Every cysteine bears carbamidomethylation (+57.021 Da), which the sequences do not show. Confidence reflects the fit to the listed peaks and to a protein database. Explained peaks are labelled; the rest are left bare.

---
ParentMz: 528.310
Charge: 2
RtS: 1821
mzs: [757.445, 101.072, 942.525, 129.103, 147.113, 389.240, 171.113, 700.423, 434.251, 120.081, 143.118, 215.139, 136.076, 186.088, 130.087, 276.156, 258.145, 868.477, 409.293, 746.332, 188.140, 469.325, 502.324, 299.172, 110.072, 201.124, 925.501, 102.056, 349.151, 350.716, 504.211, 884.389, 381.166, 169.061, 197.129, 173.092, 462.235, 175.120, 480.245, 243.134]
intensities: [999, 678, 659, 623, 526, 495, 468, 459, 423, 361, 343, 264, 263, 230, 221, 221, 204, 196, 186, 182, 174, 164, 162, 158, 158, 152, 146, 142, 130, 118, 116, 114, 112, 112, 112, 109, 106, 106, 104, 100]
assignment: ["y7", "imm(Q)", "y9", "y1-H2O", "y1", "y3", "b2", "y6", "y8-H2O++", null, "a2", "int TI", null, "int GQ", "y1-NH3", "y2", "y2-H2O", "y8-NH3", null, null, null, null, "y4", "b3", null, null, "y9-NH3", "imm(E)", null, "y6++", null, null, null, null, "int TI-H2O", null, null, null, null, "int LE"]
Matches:
#1 LGQGPTILEK (prob. 99%)
Modifications: none
Elemental formula: C47H82N12O15
Intensity explained: 75%
Bonds covered: 8 of 9
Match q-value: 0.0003
From protein: Titin-like isoform X3 (LOC116288075, A0A6P8HDK5)
Protein positions: 8744-8753
Cleavage: one end was not made by the enzyme
Residues the ladder does not order: P5-T6

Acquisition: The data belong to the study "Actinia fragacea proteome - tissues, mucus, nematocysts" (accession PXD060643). The sample was obtained from Actinia fragacea. The sample: extract: SDT buffer protein extract, trypsin digest. Enzyme used for proteolysis: trypsin. The spectra come from Q Exactive HF, and fragmentation was by HCD.